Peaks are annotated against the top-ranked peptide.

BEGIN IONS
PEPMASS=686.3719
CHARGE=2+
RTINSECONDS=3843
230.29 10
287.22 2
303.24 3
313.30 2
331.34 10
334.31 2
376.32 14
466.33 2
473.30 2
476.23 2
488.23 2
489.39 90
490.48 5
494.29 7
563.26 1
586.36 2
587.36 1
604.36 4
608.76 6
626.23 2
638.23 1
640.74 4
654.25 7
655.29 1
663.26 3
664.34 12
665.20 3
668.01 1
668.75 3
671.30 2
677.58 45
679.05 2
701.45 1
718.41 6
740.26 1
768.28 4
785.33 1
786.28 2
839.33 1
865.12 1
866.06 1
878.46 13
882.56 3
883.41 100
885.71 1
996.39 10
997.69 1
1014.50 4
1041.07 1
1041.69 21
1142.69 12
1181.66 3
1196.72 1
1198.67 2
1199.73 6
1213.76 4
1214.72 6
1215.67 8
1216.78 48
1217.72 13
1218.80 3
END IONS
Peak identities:
303.24 → a1+
331.34 → b1+
376.32 → y1+
466.33 → a2+
489.39 → y2+
490.48 → y2+ M+1
494.29 → b2+
604.36 → y3+
654.25 → b3+
655.29 → b3+ M+1
677.58 → precursor-H2O++
718.41 → y4+
768.28 → b4+
878.46 → y5+
883.41 → b5+
996.39 → b6+
1041.69 → y6+
Best hit: (+229.16)-TYC(+57.02)NDLK(+229.16)
ID confidence: very strong, 99%
Other possibilities: none
Mods: a TMT 6/10/11-plex tag on the N-terminus, carbamidomethylation on C3 and a TMT 6/10/11-plex tag on K7 | Chemical formula: C54[13C]8H100N12[15N]2O18S | Monoisotopic mass: 1370.7270 Da | Precursor error: +1.7 ppm | Explained intensity: 65% | Protein match: Glycosyl group 1 family protein (PAPYR_8754, A0ABQ8UA14)

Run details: The specimen is from Paratrimastix pyriformis. Sample details: material: cells; tmt channels: differential centrifugation subcellular fractions (LOPIT). Digestion: trypsin. Fragmentation was carried out by CID, with Orbitrap Fusion as the instrument. MS2 resolution: low (0.5 m/z tolerance).